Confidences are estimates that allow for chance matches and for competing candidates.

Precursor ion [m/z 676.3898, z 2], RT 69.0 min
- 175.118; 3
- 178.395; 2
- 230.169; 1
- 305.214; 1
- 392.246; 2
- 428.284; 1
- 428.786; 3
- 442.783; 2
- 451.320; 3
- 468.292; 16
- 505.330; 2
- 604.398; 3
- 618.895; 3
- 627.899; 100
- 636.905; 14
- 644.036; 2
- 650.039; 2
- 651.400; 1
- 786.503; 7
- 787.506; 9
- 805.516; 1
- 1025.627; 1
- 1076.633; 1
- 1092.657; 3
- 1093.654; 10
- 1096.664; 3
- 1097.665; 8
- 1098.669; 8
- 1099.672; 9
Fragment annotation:
175.118,y1
305.214,cleaved tag
392.246,b1
468.292,y4
505.330,b2
604.398,b3
786.503,b5-H3PO4
Assignment: [TMTpro]-SLVIS[Phospho]PPVR 99%
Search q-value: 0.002 | Protein's organism: Homo sapiens | Observed mass: 1350.765 Da

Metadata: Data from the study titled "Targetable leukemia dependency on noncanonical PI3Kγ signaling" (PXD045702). Organism of origin: Homo sapiens. Conditions of this sample: extract: phosphopeptide enrichment (Fe-NTA). Protein digestion was performed with trypsin. Mass spectrometer Orbitrap Fusion Lumos, fragmentation HCD.